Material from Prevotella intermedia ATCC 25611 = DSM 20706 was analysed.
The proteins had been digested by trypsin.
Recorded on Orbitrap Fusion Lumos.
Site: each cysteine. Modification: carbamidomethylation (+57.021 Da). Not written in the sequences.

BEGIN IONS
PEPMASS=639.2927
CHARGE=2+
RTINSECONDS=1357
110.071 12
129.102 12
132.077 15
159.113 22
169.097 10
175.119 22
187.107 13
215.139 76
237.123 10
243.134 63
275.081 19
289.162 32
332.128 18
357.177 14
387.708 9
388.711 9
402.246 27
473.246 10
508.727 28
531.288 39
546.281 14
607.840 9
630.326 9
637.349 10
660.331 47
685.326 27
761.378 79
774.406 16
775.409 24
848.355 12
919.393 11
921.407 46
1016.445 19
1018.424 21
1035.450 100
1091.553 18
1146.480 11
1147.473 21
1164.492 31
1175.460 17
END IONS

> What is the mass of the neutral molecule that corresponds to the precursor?
1276.571 Da, the result of (m/z minus 1.00728) times 2.

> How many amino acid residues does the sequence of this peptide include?
A total of 10 residues.

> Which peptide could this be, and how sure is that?
IENCTEEINR
Match confidence: 99%
Also possible: none

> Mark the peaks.
175.119 (y1), 289.162 (y2), 402.246 (y3), 531.288 (y4), 660.331 (y5), 761.378 (y6), 921.407 (y7), 1035.450 (y8), 1164.492 (y9), 243.134 (b2), 357.177 (b3), 1018.424 (y8-NH3), 1146.480 (y9-H2O), 1147.473 (y9-NH3), 215.139 (a2), 275.081 (internal NC)